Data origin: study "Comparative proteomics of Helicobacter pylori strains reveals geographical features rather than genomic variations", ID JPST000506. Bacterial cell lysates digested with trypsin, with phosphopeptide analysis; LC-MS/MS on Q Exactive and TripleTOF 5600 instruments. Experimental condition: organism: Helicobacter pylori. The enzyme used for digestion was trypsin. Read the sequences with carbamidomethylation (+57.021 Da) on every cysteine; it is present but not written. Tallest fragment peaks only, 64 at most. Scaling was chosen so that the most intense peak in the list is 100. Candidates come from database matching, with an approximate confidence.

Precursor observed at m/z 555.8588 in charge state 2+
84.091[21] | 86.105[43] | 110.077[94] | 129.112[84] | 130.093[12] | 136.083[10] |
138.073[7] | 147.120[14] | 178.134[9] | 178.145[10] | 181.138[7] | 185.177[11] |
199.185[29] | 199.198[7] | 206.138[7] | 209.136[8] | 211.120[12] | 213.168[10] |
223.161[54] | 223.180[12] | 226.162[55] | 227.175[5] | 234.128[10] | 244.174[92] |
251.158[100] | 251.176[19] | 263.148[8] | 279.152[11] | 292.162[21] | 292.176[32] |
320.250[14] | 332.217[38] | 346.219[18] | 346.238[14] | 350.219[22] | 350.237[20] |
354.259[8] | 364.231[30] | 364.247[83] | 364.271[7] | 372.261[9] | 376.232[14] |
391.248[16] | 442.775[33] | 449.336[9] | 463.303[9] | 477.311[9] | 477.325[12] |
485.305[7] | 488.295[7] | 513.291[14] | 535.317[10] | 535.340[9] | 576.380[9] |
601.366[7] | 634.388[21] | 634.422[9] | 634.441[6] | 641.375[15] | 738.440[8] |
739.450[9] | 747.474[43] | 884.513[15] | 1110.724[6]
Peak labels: 372.261: y3 +KPK, 535.317: y4 +Y, 634.388: y5 +V, 747.474: y6 +L, 442.775: y7(2+) +H, 227.175: b2 +LI, 364.231: b3 +H, 477.325: b4 +L, 576.380: b5 +V, 739.450: b6 +Y, 346.219: b3-H2O
Proposed sequence: LIHLVYKPK
Confidence: fairly high, 90%
Other candidates: nothing close
Modifications: none | Elemental formula: C55H91N13O11 | Share of listed intensity explained: 15% | Bonds covered: 5 of 8 | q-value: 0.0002 | From protein: Cytosol aminopeptidase (pepA, O25294) | Position in protein: 239-247 | Species: Helicobacter pylori